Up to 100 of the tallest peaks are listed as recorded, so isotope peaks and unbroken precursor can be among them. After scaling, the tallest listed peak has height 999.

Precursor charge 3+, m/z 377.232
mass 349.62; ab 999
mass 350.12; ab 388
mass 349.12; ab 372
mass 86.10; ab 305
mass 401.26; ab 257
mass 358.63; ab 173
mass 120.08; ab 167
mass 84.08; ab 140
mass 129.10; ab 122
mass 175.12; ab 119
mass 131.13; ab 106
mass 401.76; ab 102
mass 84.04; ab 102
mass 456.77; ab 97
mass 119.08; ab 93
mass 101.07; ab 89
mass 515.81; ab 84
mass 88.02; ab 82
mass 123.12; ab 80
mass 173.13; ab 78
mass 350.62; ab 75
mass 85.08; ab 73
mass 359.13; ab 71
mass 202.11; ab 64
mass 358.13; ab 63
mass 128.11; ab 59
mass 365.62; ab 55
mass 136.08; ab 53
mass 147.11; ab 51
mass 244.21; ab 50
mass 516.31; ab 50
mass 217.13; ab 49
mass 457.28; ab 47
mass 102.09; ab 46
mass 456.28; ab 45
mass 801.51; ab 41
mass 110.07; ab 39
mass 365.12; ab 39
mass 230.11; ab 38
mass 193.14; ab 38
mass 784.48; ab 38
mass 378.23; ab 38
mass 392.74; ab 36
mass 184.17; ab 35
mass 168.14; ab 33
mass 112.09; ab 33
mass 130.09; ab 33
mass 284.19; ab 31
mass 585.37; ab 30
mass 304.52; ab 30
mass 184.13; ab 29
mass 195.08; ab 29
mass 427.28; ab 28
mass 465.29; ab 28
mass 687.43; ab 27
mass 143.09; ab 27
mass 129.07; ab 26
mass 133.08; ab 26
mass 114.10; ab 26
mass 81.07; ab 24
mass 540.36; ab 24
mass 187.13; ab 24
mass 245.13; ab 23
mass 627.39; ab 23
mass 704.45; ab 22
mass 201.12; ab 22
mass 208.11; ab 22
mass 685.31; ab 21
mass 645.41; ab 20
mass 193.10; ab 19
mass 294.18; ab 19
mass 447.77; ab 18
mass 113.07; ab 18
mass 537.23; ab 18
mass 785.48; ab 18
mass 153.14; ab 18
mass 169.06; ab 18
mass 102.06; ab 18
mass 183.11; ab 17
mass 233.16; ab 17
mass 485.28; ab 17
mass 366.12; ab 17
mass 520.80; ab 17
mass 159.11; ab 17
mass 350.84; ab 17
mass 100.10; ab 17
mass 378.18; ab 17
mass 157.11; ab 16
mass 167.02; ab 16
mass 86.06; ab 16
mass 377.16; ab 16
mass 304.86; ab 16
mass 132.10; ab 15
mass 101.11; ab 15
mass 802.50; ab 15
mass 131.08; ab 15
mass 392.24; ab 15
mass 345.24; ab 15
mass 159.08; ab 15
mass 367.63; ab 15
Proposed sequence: VTQPFILRR [99%]
Molecular formula: C52H88N16O12 | Calculated mass: 1128.6768 Da | Intensity explained: 29% | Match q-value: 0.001 | Protein match: E1A-binding protein p400 (EP400, Q96L91) | Location: 1299-1307 | Observed mass: 1128.674 Da | Order not fixed by the main ion series: F5-R8
Fragment annotation: [(86.10, "immonium L/I"), (401.26, "y6^2"), (120.08, "immonium F"), (175.12, "y1"), (401.76, "y6^2 iso1"), (84.04, "immonium Q-NH3"), (456.77, "y7-NH3^2"), (101.07, "immonium Q"), (515.81, "y8^2"), (173.13, "a2"), (516.31, "y8^2 iso1"), (457.28, "y7-NH3^2 iso1"), (801.51, "y6"), (784.48, "y6-NH3"), (392.74, "y6-NH3^2"), (112.09, "immonium R-NH3"), (427.28, "y3-NH3"), (465.29, "y7^2"), (687.43, "y5-NH3"), (540.36, "y4-NH3"), (627.39, "int(PFILR)"), (704.45, "y5"), (201.12, "b2"), (183.11, "b2-H2O"), (157.11, "y1-H2O")]

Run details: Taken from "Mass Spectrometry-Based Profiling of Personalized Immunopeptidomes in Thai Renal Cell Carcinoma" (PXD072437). This one is from Homo sapiens. Sample details: material: kidney tumour tissue; clinical group: renal cell carcinoma; extract: HLA class I immunopeptides (W6/32 immunoprecipitation); fraction: 3. No protease digestion was performed before the peptides were measured. Source instrument: Q Exactive HF.